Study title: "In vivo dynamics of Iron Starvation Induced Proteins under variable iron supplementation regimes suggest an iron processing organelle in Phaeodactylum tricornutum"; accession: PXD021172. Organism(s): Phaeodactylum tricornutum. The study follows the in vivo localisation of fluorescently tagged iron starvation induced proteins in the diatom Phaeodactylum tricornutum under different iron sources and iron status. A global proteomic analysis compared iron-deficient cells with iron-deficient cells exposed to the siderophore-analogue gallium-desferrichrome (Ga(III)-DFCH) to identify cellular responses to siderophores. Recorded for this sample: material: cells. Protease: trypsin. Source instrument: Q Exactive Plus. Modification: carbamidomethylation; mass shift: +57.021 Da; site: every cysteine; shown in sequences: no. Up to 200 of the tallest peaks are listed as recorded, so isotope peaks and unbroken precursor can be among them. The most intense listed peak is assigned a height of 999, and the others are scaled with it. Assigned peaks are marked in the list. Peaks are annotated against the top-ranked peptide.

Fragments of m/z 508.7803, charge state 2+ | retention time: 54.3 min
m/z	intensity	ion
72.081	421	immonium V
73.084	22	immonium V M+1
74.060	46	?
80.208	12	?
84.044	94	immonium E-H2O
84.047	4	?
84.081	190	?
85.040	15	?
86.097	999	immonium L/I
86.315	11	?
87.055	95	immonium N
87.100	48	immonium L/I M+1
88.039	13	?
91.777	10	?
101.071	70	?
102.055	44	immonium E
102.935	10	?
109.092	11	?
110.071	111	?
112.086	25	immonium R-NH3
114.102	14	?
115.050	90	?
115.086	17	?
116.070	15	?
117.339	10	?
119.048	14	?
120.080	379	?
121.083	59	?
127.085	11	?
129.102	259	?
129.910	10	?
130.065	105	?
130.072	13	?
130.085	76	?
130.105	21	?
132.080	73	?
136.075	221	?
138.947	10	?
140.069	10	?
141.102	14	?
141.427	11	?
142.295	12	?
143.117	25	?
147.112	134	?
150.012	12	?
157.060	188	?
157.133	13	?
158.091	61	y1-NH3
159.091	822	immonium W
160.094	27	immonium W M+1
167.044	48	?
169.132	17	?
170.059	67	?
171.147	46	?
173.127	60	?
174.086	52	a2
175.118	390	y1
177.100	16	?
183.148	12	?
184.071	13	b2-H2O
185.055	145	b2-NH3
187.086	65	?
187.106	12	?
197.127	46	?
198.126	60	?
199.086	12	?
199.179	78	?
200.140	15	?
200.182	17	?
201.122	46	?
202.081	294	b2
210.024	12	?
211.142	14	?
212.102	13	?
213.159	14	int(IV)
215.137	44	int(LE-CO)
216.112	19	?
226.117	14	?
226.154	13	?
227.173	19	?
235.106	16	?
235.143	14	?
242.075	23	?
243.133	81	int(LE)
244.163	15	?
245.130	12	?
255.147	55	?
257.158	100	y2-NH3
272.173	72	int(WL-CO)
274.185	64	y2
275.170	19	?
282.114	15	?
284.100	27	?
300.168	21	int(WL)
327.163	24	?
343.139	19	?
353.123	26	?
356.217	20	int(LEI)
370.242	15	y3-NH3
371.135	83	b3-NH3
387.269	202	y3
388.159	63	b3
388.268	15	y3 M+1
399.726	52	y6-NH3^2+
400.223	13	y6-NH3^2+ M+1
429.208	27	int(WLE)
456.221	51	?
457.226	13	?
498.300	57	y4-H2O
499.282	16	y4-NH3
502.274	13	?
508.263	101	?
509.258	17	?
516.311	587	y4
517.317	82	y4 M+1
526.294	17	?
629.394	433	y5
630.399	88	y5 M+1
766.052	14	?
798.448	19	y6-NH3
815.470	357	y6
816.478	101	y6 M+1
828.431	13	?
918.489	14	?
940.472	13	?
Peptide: SNWLEIVR (high, 99%)
Theoretical neutral mass: 1015.5451 Da; Mass error: +1.0 ppm; Intensity explained: 63%; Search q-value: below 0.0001; Protein match: Uncharacterized protein (PHATR_36903, B5Y3Z8); Species: Phaeodactylum tricornutum; Neutral mass: 1015.546 Da; Order not shown by the fragments: S1-N2